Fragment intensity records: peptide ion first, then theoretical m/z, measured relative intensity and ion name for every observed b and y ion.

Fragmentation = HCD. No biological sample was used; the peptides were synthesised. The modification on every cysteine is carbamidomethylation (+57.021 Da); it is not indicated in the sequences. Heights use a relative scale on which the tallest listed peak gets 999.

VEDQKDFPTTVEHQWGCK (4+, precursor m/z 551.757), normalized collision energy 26
[147.113, 30](y1) [229.118, 330](b2) [307.143, 20](y2)
[339.655, 10](y5^2) [344.145, 50](b3) [358.167, 50](b6^2)
[364.165, 60](y3) [408.185, 80](y6^2) [431.701, 30](b7^2)
[448.212, 360](y11^3) [472.204, 10](b4) [472.706, 40](y7^2)
[497.235, 30](y12^3) [522.240, 80](y8^2) [550.244, 80](y4)
[552.262, 579](b14^3) [572.764, 260](y9^2) [578.275, 60](y14^3)
[614.288, 40](b15^3) [620.961, 120](y15^3) [623.288, 290](y10^2)
[659.304, 999](y16^3) [671.814, 599](y11^2) [678.303, 60](y5)
[702.318, 779](y17^3) [715.326, 120](b6) [745.348, 110](y12^2)
[802.862, 120](y13^2) [815.362, 100](y6) [862.394, 190](b7)
[866.909, 100](y14^2) [944.404, 80](y7) [1043.473, 30](y8)
[1144.520, 20](y9)

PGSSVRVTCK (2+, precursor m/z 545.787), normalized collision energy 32
[147.113, 260](y1) [155.081, 320](b2) [242.114, 180](b3)
[307.143, 260](y2) [329.146, 50](b4) [392.719, 70](b8^2)
[408.191, 80](y3) [468.750, 120](y8^2) [472.735, 230](b9^2)
[497.261, 420](y9^2) [507.260, 70](y4) [584.315, 120](b6)
[663.361, 160](y5) [683.383, 60](b7) [762.429, 110](y6)
[784.431, 260](b8) [849.461, 190](y7) [936.493, 420](y8)
[944.462, 170](b9) [993.515, 999](y9)

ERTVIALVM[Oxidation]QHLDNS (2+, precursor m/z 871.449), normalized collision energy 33
[220.093, 90](y2) [286.151, 120](b2) [392.240, 140](b7^2)
[441.774, 120](b8^2) [480.216, 150](y8^2) [486.267, 180](b4)
[515.292, 100](b9^2) [585.263, 430](y5) [599.351, 400](b5)
[647.850, 649](b11^2) [670.388, 380](b6) [704.392, 210](b12^2)
[761.906, 559](b13^2) [783.472, 799](b7) [818.927, 280](b14^2)
[882.541, 999](b8) [1029.576, 370](b9) [1143.546, 90](y10)
[1157.635, 699](b10)

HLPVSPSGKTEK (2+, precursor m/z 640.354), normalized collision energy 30
[147.113, 50](y1) [251.150, 799](b2) [515.282, 50](y10^2)
[571.824, 40](y11^2) [746.404, 70](y7) [833.436, 70](y8)
[1029.557, 999](y10) [1142.642, 20](y11)

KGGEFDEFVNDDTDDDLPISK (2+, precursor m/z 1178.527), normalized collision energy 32
[147.113, 60](y1) [186.124, 10](b2) [234.145, 440](y2)
[347.229, 60](y3) [372.188, 110](b4) [444.282, 999](y4)
[519.256, 60](b5) [557.366, 240](y5) [634.283, 160](b6)
[672.393, 60](y6) [763.326, 110](b7) [787.420, 60](y7)
[900.348, 30](b16^2) [902.447, 30](y8) [910.394, 130](b8)
[956.890, 20](b17^2) [1003.494, 60](y9) [1009.463, 210](b9)
[1118.521, 60](y10) [1123.505, 70](b10) [1233.548, 40](y11)
[1238.532, 70](b11) [1347.591, 100](y12) [1353.559, 70](b12)
[1446.659, 60](y13) [1569.634, 40](b14) [1593.728, 40](y14)
[1684.661, 30](b15) [1722.771, 40](y15) [1799.688, 110](b16)
[1912.772, 110](b17)

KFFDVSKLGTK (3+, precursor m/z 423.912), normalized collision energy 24
[147.113, 30](y1) [273.684, 10](y5^2) [305.182, 40](y3)
[317.200, 30](y6^2) [366.734, 140](y7^2) [423.239, 20](b3)
[424.248, 999](y8^2) [497.782, 100](y9^2) [538.266, 100](b4)
[546.361, 40](y5) [562.311, 20](b10^2) [571.316, 290](y10^2)
[633.393, 90](y6) [637.334, 30](b5) [724.366, 20](b6)
[732.461, 20](y7) [847.488, 50](y8)

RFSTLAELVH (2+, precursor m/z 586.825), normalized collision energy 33
[156.077, 999](y1) [255.145, 140](y2) [338.692, 20](b6^2)
[368.229, 20](y3) [403.214, 20](b7^2) [605.341, 50](b5)
[676.378, 70](b6) [805.420, 420](b7) [918.504, 310](b8)
[1017.573, 350](b9)

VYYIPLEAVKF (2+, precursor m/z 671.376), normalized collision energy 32
[166.086, 20](y1) [263.139, 999](b2) [294.181, 190](y2)
[393.250, 40](y3) [402.237, 100](y7^2) [426.202, 519](b3)
[458.779, 10](y8^2) [464.287, 80](y4) [539.286, 20](b4)
[593.329, 80](y5) [706.413, 30](y6) [803.466, 999](y7)
[916.550, 190](y8) [949.503, 10](b8) [1079.614, 310](y9)
[1242.677, 50](y10)